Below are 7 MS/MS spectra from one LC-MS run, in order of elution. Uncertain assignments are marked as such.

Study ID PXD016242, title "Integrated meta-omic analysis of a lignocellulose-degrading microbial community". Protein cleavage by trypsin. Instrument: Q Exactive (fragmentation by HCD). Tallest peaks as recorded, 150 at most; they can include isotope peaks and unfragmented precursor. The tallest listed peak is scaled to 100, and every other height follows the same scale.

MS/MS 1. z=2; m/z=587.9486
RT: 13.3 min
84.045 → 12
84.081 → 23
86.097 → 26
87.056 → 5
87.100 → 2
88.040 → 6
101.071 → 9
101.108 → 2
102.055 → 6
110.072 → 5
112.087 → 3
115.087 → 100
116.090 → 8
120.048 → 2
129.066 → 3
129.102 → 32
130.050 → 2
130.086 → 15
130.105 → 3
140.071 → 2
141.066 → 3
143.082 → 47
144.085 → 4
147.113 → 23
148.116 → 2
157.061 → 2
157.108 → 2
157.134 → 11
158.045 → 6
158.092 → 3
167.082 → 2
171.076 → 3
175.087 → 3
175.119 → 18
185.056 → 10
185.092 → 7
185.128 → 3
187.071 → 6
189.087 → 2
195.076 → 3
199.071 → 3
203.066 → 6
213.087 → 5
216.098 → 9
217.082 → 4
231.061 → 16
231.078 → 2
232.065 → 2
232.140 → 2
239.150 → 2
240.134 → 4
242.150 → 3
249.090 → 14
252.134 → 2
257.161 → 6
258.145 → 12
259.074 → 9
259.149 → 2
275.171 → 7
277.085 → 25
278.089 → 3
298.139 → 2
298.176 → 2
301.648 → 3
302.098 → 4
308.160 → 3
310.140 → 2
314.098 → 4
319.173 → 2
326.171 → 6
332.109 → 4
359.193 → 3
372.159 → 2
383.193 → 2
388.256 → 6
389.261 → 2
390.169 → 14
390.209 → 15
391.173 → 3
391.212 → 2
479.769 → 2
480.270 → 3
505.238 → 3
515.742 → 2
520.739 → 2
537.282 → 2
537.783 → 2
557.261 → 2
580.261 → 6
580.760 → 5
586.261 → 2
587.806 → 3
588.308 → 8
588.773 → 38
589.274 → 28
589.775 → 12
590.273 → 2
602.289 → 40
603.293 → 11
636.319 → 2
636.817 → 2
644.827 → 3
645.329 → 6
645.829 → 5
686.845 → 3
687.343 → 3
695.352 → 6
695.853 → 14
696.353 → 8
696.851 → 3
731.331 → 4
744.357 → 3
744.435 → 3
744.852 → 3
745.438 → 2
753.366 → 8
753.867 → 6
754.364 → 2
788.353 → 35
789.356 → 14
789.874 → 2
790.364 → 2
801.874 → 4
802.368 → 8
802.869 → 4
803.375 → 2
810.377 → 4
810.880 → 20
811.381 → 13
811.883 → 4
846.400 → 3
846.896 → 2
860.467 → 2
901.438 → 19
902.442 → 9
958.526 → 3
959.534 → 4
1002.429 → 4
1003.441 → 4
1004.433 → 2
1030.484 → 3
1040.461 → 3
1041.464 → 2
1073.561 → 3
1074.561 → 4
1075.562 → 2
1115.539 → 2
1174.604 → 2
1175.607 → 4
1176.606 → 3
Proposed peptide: unknown

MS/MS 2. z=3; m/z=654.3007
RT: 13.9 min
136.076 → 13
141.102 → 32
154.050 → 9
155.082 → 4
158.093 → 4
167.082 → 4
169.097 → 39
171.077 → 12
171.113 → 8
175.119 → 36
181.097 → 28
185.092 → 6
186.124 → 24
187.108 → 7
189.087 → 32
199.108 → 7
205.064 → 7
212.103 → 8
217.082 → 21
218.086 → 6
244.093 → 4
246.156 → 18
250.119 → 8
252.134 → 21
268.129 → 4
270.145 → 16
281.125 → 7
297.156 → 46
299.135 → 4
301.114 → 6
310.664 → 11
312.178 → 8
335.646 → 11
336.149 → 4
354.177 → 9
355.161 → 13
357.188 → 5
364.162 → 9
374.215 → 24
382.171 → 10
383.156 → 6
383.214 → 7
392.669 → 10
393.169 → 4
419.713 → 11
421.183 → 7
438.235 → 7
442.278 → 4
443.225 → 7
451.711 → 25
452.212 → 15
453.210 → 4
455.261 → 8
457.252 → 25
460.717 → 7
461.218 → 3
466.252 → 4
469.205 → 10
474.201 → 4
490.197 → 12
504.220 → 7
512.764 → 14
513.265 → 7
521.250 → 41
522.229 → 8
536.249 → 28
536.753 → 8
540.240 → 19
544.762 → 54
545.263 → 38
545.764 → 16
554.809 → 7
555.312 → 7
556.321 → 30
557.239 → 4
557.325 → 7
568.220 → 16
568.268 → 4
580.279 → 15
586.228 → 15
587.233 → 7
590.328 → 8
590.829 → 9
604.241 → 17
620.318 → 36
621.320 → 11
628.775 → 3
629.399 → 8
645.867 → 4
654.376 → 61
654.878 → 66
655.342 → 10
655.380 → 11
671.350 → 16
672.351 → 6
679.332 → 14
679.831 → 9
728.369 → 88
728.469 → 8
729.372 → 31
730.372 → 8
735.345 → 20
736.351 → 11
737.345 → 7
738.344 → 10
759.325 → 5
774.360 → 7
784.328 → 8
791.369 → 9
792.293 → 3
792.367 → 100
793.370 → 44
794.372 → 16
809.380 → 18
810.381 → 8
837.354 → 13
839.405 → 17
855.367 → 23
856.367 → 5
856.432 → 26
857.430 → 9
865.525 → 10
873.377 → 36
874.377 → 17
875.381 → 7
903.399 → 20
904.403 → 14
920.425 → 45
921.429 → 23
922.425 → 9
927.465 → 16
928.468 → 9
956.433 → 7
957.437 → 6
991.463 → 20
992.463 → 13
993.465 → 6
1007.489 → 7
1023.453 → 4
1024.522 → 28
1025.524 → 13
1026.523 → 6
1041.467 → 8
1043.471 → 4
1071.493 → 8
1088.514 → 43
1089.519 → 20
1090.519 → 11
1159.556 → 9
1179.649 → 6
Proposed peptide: no reliable match

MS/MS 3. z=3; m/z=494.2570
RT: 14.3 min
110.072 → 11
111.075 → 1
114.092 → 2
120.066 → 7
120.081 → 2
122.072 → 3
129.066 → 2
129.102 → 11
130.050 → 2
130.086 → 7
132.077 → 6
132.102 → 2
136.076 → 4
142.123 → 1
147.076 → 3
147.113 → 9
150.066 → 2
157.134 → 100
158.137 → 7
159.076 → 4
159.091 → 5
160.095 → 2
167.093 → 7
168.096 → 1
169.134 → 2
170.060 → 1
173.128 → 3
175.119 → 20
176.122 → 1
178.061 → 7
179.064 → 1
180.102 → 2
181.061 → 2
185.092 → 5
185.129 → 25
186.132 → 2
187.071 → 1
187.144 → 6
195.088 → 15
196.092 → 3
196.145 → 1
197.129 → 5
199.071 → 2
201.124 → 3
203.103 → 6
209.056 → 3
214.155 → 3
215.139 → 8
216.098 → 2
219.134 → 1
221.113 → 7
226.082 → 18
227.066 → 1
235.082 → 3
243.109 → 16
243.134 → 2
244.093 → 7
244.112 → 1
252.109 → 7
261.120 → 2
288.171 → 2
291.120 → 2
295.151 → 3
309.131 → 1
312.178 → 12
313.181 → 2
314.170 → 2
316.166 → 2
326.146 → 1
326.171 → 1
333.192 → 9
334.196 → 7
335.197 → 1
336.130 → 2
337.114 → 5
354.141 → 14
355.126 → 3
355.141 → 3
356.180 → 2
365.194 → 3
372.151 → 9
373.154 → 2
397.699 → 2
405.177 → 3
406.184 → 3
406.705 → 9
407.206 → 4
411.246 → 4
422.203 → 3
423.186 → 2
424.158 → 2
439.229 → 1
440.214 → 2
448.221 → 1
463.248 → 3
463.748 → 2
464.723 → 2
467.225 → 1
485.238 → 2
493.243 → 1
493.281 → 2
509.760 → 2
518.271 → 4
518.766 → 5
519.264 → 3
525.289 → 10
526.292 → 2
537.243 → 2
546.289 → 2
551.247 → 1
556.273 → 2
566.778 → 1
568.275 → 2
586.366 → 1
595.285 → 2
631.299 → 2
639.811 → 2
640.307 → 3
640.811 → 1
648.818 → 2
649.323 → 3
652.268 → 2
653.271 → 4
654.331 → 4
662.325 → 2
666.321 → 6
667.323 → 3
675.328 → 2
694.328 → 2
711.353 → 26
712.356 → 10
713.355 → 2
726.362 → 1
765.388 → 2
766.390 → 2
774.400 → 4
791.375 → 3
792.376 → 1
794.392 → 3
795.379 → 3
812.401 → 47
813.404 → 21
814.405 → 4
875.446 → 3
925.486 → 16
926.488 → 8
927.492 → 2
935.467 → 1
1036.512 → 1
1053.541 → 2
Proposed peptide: no reliable match

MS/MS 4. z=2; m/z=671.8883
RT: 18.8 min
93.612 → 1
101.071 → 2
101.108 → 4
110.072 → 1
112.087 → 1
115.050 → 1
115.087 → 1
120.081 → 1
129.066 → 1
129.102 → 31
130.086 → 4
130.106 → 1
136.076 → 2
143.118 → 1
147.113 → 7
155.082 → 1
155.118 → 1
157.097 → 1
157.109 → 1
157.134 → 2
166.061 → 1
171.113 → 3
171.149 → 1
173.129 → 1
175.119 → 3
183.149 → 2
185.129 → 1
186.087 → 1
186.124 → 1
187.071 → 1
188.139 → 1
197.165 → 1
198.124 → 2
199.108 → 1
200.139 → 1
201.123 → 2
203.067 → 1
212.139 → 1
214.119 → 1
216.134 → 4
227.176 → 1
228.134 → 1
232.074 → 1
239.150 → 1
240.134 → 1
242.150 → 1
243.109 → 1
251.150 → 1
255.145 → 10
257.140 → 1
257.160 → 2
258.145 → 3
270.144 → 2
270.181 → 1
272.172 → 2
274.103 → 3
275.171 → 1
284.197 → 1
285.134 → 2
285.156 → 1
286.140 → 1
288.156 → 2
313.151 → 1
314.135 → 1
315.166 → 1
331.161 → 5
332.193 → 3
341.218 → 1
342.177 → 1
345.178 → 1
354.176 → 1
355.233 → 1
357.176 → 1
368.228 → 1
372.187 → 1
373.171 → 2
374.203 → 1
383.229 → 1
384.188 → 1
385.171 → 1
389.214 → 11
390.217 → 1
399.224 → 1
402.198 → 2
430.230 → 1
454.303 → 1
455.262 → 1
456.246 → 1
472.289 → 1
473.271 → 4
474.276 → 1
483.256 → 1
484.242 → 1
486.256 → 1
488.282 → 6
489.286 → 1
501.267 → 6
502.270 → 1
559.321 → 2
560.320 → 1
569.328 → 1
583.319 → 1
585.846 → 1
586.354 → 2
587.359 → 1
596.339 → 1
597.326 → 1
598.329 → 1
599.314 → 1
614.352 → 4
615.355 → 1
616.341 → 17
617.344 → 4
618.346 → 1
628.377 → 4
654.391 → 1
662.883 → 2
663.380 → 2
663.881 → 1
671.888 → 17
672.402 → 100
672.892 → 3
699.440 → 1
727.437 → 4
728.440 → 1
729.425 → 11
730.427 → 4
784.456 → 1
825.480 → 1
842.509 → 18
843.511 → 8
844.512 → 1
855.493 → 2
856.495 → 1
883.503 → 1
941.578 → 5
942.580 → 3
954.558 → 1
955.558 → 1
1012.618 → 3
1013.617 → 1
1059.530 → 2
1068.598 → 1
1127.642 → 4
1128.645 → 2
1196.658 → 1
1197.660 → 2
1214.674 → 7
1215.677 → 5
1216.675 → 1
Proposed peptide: GEKSIIVGLNGAGK
Certainty: likely
Interpreted peaks: 147.113 [y1], 275.171 [y3], 332.193 [y4], 559.321 [y6], 616.341 [y7], 941.578 [y10], 187.071 [b2], 315.166 [b3], 402.198 [b4], 727.437 [b7], 784.456 [b8], 1068.598 [b11], 1196.658 [b13], 129.102 [y1-H2O], 130.086 [y1-NH3], 186.124 [y2-H2O], 257.160 [y3-H2O], 258.145 [y3-NH3], 599.314 [y7-NH3], 384.188 [b4-H2O], 385.171 [b4-NH3], 374.203 [a4], 699.440 [a7], 662.883 [prec-H2O²⁺], 663.380 [prec-NH3²⁺], 671.888 [prec²⁺], 186.087 [internal-GAG], 243.109 [internal-NGA], 270.181 [internal-IVG], 285.156 [internal-GLN], 342.177 [internal-GLNG], 345.178 [internal-EKS], 101.108 [imm(K)], 130.106 [y1-H2O isotope], 560.320 [y6 isotope], 617.344 [y7 isotope], 618.346 [y7 2nd isotope], 663.881 [prec-NH3²⁺ isotope], 728.440 [b7 isotope], 942.580 [y10 isotope]

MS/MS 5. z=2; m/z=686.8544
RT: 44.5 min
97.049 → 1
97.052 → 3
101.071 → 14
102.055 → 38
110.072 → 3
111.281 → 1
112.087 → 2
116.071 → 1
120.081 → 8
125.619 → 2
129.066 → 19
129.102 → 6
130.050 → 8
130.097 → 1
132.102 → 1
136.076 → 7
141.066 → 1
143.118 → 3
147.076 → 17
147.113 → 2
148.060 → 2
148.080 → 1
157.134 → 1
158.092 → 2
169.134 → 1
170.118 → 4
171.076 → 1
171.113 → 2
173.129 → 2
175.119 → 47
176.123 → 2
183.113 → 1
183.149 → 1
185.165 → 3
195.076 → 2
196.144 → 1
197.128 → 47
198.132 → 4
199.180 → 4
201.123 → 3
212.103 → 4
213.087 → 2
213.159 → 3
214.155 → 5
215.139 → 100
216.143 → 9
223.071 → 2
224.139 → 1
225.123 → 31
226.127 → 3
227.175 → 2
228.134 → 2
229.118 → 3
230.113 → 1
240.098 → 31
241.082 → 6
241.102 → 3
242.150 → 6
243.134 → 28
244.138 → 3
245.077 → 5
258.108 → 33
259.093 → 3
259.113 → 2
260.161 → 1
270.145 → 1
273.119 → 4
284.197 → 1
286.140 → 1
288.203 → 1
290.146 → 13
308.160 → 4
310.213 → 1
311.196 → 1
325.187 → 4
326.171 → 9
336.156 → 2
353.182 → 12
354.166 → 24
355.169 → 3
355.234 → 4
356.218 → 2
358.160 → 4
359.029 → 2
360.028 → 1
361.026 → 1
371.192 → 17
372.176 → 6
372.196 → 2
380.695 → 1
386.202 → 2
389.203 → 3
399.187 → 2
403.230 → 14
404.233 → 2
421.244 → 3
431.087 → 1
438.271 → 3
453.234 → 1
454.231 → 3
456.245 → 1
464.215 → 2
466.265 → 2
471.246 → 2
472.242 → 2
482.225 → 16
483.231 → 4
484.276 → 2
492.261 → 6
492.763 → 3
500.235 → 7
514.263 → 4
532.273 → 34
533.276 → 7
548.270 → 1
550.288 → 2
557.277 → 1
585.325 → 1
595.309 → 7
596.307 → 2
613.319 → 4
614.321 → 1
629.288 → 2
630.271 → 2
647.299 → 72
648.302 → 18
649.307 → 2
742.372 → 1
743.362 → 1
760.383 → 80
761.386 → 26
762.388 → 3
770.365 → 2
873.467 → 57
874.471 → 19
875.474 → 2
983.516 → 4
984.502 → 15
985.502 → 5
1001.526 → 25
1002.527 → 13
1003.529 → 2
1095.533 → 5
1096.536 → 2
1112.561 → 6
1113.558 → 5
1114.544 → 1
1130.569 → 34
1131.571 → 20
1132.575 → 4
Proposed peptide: not identified

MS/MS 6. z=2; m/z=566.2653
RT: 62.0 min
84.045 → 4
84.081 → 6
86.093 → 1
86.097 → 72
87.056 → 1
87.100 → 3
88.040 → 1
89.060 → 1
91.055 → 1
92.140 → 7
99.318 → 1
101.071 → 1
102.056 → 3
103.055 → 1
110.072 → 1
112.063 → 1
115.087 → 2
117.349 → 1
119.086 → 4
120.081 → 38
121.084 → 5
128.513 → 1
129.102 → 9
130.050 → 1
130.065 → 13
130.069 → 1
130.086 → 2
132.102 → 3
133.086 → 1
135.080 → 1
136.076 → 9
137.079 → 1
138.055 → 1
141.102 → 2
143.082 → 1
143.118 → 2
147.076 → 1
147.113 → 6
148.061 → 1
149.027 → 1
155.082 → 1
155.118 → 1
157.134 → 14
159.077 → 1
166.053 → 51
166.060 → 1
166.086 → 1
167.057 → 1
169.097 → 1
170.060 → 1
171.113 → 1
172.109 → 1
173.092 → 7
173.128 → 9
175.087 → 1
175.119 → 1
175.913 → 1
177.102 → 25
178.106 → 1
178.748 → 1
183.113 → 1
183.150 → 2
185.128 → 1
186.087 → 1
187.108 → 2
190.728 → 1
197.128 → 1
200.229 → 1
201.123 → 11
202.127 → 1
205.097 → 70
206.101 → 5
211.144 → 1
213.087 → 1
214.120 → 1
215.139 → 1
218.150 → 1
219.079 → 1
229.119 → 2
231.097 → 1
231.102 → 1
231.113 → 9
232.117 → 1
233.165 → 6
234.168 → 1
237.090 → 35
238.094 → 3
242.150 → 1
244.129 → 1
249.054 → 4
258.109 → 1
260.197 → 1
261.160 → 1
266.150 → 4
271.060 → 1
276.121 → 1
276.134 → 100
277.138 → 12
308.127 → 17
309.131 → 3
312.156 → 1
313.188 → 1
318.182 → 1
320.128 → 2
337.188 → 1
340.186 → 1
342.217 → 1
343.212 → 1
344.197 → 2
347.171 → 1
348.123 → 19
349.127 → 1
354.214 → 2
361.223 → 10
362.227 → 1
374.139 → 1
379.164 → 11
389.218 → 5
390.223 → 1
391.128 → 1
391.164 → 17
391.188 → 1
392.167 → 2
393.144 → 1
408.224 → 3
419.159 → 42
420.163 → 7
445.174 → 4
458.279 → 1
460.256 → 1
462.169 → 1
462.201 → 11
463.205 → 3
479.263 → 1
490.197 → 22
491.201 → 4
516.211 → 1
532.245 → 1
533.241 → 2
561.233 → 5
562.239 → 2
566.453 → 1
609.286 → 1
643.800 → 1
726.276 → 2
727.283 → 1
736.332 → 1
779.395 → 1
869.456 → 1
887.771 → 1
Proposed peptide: unidentified

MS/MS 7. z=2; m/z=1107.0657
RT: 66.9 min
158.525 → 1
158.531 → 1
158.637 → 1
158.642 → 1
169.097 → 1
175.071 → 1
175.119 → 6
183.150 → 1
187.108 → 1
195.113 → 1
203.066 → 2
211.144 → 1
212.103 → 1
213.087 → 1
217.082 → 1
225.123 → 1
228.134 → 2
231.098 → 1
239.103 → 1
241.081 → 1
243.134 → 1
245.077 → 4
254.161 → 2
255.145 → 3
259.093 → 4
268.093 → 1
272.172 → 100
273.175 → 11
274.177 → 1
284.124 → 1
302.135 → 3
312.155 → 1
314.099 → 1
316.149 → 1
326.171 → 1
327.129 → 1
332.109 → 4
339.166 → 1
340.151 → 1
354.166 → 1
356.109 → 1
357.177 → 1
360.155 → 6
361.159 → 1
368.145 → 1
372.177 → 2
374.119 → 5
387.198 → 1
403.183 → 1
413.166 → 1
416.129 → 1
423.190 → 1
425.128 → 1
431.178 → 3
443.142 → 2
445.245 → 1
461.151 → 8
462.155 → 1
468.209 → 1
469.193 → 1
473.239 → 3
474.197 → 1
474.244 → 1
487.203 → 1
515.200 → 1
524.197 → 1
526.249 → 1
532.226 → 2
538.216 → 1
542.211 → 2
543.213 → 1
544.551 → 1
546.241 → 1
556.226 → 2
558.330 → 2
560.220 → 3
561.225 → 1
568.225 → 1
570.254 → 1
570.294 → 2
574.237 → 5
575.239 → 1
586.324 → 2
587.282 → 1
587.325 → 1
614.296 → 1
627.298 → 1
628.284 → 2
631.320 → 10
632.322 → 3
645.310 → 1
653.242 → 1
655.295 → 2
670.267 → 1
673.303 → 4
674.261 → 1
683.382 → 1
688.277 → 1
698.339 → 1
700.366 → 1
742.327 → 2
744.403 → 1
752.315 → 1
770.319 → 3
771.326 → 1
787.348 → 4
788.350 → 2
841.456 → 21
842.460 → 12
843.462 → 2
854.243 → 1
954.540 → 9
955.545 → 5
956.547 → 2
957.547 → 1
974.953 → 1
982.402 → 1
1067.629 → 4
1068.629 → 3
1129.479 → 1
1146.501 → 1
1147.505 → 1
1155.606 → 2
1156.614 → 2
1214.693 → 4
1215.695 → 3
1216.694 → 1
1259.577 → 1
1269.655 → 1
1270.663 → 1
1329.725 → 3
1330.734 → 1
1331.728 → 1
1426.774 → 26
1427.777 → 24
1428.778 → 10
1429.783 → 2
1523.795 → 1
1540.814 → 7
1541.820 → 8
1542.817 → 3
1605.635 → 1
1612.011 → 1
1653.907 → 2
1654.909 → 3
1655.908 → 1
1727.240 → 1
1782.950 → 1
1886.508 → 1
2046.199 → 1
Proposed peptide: unidentified